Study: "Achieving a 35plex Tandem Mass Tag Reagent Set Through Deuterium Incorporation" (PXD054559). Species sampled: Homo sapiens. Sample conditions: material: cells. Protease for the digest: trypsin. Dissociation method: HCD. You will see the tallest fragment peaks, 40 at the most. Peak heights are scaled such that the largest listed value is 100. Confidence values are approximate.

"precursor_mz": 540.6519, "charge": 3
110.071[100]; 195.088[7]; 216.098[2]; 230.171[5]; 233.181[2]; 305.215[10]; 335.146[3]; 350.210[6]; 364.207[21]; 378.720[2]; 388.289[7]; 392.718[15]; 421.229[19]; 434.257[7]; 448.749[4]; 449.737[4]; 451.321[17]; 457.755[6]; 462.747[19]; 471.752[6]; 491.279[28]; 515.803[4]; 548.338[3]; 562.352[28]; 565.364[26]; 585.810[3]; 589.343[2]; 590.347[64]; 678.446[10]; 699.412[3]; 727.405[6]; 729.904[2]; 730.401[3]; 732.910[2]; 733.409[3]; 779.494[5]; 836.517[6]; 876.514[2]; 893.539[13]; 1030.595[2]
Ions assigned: immonium H (110.071); int. HG (195.088); int. GGT (216.098); tag ion (305.215); b4^2 (364.207); b5^2 (392.718); b6^2 (421.229); b1 (434.257); y1 (451.321); b7-H2O^2 (462.747); b7^2 (471.752); b2 (491.279); y7^2 (515.803); y2-NH3 (548.338); a3 (562.352); y2 (565.364); b3 (590.347); y3 (678.446); a4 (699.412); b4 (727.405); y4 (779.494); y5 (836.517); y6-NH3 (876.514); y6 (893.539); y7 (1030.595)
Potential peptides:
1. (tmtpro)-EGVHGGTLNK(tmtpro) (confidence 99%)
Modified residues: a TMTpro tag on the N-terminus and a TMTpro tag on K10
Theoretical neutral mass: 1618.9288 Da
Mass error: +3.1 ppm
Source protein: Isoform IIb of Profilin-2 (PFN2, P35080-2)
Protein's organism: Homo sapiens
Residues whose order the peaks leave open: none